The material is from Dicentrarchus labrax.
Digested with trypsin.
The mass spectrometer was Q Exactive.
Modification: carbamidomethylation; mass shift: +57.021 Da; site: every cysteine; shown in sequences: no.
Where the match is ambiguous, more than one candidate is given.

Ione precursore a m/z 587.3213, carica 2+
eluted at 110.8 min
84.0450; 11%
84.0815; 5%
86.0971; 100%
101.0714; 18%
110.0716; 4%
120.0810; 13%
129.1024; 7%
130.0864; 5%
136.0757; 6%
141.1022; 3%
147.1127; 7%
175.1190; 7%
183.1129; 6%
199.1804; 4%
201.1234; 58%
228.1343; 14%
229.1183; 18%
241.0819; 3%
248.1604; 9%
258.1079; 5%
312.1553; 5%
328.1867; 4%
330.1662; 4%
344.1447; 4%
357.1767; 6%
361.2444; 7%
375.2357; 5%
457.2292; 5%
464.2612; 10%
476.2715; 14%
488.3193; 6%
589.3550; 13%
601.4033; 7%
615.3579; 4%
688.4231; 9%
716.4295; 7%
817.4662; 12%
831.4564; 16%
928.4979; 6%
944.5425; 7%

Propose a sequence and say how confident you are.
DLQEVIDLTK [high, 99%]

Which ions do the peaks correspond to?
immonium E-H2O: 84.05
immonium K-NH3: 84.08
immonium L/I: 86.10
immonium Q: 101.07
y1-H2O: 129.10
y1-NH3: 130.09
y1: 147.11
a2: 201.12
b2: 229.12
y2: 248.16
int(QE): 258.11
int(DLT-H2O): 312.16
int(VID): 328.19
int(DLT): 330.17
b3: 357.18
y3: 361.24
int(EVID): 457.23
y8-H2O²⁺: 464.26
y4: 476.27
y5: 589.36
y6: 688.42
y7: 817.47
y8-NH3: 928.50
Probable second peptide in the scan: GGIIDDLIVTR, charge 2, m/z 586.34; its peaks: y1 175.12, b3 228.13, y3 375.24, y4 488.32, y5 601.40, y6 716.43, y7 831.46, y8 944.54